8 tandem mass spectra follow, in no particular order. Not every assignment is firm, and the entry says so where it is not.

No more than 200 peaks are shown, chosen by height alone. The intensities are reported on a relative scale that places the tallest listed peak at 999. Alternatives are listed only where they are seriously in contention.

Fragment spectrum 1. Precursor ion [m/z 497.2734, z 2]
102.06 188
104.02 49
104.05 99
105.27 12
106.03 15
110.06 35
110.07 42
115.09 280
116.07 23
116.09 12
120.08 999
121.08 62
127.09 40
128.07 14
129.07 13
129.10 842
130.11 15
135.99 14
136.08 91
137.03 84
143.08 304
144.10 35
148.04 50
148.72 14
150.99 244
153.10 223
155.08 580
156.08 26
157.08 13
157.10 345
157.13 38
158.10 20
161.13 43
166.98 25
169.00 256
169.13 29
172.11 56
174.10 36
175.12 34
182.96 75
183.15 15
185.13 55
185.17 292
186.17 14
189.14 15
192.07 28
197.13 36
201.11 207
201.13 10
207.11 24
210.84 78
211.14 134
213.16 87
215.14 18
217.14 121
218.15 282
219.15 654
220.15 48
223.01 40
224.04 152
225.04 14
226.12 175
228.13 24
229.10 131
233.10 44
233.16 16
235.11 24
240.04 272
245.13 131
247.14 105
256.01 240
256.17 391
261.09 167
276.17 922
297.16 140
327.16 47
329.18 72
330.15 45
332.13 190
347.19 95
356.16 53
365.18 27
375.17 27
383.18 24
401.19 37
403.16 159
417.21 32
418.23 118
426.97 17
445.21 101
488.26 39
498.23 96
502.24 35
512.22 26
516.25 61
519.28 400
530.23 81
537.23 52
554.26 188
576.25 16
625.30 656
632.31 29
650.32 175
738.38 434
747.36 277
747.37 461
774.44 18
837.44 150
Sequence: GVVIAYDSR(me)
Conf.: 0.90
Modified residues: methylation on R9
Backbone bonds with an ion: 6 of 8
Species: Bacillus subtilis
Ion assignments: 129.10 a2, 130.11 a2 M+1, 136.08 imm(Y), 157.10 b2, 158.10 b2 M+1, 172.11 y1-NH3, 189.14 y1, 256.17 b3, 276.17 y2, 537.23 y4-NH3, 554.26 y4, 625.30 y5, 738.38 y6, 837.44 y7

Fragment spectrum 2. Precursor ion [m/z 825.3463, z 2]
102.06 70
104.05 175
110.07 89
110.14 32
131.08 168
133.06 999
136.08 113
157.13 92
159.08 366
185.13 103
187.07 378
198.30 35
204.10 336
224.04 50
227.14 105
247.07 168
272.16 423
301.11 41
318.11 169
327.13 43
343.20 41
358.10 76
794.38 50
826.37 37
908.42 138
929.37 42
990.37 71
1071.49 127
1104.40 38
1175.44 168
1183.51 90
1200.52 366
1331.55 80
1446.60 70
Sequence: SAIANAEHNYEMDAN
Conf.: 0.99
Modified residues: none
Backbone bonds with an ion: 9 of 14
Species: Bacillus subtilis
Specificity: one end was not made by the enzyme
Ion assignments: 102.06 imm(E), 104.05 imm(M), 110.07 imm(H), 131.08 a2, 133.06 y1, 136.08 imm(Y), 157.13 int AI-CO, 159.08 b2, 185.13 int AI, 187.07 y2-NH3, 204.10 y2, 247.07 int MD, 272.16 b3, 301.11 y3-H2O, 318.11 int MDA, 343.20 b4, 794.38 b8, 908.42 b9, 1071.49 b10, 1104.40 y9-H2O, 1175.44 y10-H2O, 1183.51 b11-NH3, 1200.52 b11, 1446.60 b13

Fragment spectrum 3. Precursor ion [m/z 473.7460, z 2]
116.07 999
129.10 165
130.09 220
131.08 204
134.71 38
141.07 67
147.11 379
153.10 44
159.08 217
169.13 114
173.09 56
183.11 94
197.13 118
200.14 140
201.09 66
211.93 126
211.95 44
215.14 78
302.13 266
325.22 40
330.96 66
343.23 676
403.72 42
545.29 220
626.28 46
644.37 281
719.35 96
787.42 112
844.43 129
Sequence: TGEISDPVK at M+1
Conf.: 0.90
Modified residues: none
Backbone bonds with an ion: 5 of 8
Species: Bacillus subtilis
Ion assignments: 129.10 y1-H2O, 130.09 y1-NH3, 131.08 a2, 141.07 b2-H2O, 147.11 y1, 159.08 b2, 169.13 int PV-CO, 197.13 int PV, 343.23 y3, 545.29 y5, 787.42 y7, 844.43 y8

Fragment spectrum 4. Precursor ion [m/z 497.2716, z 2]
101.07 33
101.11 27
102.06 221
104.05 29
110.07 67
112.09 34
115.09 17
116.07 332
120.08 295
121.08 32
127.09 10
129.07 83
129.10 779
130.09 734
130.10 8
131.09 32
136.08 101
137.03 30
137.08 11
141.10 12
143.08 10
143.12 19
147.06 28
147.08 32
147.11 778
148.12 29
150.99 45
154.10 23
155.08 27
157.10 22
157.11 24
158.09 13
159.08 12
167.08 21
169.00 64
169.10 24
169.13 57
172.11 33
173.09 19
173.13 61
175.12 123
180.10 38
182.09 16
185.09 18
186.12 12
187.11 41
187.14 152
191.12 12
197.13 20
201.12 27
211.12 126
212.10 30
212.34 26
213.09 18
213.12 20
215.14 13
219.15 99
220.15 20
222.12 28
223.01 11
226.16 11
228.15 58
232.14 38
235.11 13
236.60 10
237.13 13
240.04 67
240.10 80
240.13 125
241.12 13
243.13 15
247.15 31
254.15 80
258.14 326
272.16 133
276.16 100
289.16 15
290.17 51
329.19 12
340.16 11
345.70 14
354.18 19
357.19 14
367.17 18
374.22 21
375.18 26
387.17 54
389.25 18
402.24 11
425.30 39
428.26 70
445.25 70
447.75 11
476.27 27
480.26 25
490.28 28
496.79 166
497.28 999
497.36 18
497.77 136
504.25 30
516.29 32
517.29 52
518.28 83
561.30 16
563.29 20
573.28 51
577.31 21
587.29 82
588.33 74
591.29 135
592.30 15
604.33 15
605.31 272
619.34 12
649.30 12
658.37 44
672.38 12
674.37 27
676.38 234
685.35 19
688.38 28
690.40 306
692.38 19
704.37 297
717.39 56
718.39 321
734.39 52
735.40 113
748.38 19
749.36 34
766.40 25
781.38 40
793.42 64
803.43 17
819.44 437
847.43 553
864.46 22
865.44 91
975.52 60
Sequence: ARE(me)FSLEK
Conf.: 0.90
Modified residues: methylation on E3
Backbone bonds with an ion: 5 of 7
Species: Bacillus subtilis
Ion assignments: 101.11 imm(K), 102.06 imm(E), 112.09 imm(R-NH3), 120.08 imm(F), 121.08 imm(F) M+1, 129.10 y1-H2O, 130.09 y1-NH3, 131.09 y1-NH3 M+1, 147.11 y1, 148.12 y1 M+1, 211.12 b2-NH3, 228.15 b2, 258.14 y2-H2O, 276.16 y2, 354.18 b3-NH3, 476.27 y4, 518.28 b4, 577.31 a5, 587.29 b5-H2O, 605.31 b5, 690.40 a6, 718.39 b6, 748.38 y6-H2O, 766.40 y6, 819.44 a7, 847.43 b7

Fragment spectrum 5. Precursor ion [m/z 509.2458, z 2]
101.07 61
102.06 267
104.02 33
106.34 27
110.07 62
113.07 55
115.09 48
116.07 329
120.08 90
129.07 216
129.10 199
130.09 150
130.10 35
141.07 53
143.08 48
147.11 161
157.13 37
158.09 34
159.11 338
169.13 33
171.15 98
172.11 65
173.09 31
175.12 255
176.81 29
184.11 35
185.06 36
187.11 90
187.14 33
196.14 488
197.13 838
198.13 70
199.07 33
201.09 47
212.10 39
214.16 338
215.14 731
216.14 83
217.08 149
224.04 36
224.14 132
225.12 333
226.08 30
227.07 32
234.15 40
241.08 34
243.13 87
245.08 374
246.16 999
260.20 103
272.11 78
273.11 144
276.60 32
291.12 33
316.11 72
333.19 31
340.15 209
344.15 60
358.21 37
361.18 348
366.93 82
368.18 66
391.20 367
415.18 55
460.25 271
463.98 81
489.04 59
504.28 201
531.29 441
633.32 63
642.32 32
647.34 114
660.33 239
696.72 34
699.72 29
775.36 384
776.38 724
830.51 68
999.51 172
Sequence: ELDEAVD(me)GR
Conf.: 0.40
Runners-up: ELDEAVDGR(me) (0.30)
Ion assignments (top candidate): 102.06 a1, 158.09 y1-NH3, 175.12 y1, 215.14 a2, 216.14 a2 M+1, 225.12 b2-H2O, 243.13 b2, 316.11 int DEA, 340.15 b3-H2O, 344.15 y3-NH3, 361.18 y3, 415.18 int DEAV, 460.25 y4, 531.29 y5, 642.32 y6-H2O, 660.33 y6, 775.36 y7

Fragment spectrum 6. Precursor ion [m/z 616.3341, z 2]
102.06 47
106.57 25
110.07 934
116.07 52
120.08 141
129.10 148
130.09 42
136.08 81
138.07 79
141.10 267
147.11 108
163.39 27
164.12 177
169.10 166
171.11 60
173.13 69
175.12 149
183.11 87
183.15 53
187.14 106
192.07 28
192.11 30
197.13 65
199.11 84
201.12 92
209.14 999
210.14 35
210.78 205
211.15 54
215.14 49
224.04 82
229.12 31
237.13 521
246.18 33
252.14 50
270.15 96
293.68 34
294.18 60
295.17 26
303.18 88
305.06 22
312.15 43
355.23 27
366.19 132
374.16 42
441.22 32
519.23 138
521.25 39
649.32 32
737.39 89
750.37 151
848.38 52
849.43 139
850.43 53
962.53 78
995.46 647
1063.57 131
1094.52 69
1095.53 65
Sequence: APTLVTE(me)EMVK
Conf.: 0.45
Runners-up: APTLVTEE(me)MVK (0.45)
Species: Bacillus subtilis
Ion assignments (top candidate): 102.06 imm(E), 129.10 y1-H2O, 130.09 y1-NH3, 141.10 a2, 147.11 y1, 169.10 b2, 246.18 y2, 252.14 b3-H2O, 270.15 b3, 649.32 y5, 750.37 y6, 849.43 y7, 962.53 y8, 1063.57 y9

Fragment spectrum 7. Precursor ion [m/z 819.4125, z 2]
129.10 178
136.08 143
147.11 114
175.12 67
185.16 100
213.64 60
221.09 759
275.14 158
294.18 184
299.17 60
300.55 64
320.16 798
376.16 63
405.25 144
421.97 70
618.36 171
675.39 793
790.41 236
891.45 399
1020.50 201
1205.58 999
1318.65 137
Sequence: YGVIGQETN(deam)GPGGLFK
Conf.: 0.99
Modified residues: deamidation on N9
Backbone bonds with an ion: 10 of 15
Species: Bacillus subtilis
Ion assignments: 129.10 y1-H2O, 136.08 imm(Y), 147.11 y1, 221.09 b2, 294.18 y2, 299.17 int IGQ, 320.16 b3, 618.36 y6, 675.39 y7, 790.41 y8, 891.45 y9, 1020.50 y10, 1205.58 y12, 1318.65 y13

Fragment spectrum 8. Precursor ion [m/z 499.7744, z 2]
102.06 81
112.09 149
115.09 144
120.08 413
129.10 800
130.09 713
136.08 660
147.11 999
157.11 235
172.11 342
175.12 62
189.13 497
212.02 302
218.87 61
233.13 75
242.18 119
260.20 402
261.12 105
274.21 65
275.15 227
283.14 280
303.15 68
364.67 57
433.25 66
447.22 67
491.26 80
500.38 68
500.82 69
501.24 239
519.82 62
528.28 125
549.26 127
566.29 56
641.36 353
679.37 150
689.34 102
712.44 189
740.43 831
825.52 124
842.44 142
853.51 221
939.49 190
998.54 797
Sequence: RYIFTER(me)
Conf.: 0.90
Modified residues: methylation on R7
Backbone bonds with an ion: 4 of 6
Species: Bacillus subtilis
Ion assignments: 102.06 imm(E), 112.09 imm(R-NH3), 120.08 imm(F), 136.08 imm(Y), 172.11 y1-NH3, 189.13 y1, 303.15 b2-NH3, 433.25 b3, 491.26 p-NH3²⁺, 549.26 y4-NH3, 566.29 y4, 679.37 y5, 842.44 y6

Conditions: The sample originates from Bacillus subtilis subsp. subtilis str. 168. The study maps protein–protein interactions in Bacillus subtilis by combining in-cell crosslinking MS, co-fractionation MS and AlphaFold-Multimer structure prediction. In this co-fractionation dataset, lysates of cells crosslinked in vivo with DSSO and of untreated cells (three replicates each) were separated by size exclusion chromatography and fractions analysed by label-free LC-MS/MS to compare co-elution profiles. Peptides were generated by digestion with trypsin. Instrument | Q Exactive.